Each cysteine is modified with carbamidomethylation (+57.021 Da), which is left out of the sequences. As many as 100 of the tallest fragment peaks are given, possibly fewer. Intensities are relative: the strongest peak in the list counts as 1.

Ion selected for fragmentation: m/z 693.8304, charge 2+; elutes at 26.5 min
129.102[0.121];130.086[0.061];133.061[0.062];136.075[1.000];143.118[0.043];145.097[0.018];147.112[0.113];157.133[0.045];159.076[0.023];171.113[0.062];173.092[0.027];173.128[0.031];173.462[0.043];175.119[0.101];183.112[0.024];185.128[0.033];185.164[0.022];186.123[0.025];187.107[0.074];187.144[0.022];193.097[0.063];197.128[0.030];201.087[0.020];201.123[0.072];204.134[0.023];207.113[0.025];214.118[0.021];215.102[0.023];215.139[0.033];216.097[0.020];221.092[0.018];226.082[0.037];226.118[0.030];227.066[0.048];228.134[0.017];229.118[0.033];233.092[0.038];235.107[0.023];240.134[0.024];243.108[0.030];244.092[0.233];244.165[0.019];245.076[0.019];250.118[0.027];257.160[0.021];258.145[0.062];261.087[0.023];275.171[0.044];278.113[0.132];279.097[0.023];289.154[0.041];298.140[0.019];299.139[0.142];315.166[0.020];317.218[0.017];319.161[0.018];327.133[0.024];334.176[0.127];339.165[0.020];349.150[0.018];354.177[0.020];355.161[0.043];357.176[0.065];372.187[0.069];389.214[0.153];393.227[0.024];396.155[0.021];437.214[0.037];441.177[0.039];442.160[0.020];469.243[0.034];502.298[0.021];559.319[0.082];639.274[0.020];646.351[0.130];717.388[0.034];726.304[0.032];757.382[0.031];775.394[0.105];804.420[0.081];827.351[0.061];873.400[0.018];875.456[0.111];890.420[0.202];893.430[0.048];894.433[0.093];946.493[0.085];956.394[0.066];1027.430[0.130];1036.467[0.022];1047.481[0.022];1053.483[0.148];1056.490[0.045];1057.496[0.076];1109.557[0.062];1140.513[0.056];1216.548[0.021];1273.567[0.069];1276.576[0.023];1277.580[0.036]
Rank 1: LGYYDESGINQK, 0.99
Mods: none
Elemental formula: C61H91N15O22
Calculated monoisotopic mass: 1385.6463 Da
Matched intensity: 51%
Cleavages seen: 11 of 11
Neutral mass: 1385.646 Da
Order not shown by the fragments: none
Identified fragments: 129.102: y1-H2O, 130.086: y1-NH3, 136.075: immonium Y, 143.118: a2, 147.112: y1, 171.113: b2, 193.097: int GY-CO, 221.092: int GY, 227.066: int DE-H2O, 228.134: int IN, 243.108: int NQ, 245.076: int DE, 257.160: y2-H2O, 258.145: y2-NH3, 275.171: y2, 279.097: int YD, 299.139: int YY-CO, 315.166: y6-NH3^2+, 327.133: int YY, 334.176: b3, 372.187: y3-NH3, 389.214: y3, 442.160: int YYD, 502.298: y4, 559.319: y5, 646.351: y6, 757.382: y7-H2O, 775.394: y7, 873.400: y8-NH3, 890.420: y8, 1053.483: y9, 1216.548: y10, 1273.567: y11

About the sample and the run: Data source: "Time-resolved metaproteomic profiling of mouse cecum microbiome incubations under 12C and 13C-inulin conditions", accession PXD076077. Mouse cecal microbial communities were incubated anaerobically in diluted medium with inulin, either unlabeled or uniformly 13C-labeled, to trace substrate assimilation into proteins by proteomic stable isotope probing. Samples were taken over a 24-hour time course (0–24 h) with biological replicates and analysed by label-free metaproteomics. The proteins were cleaved with trypsin. Fragment spectra were generated by HCD and measured on Orbitrap Fusion.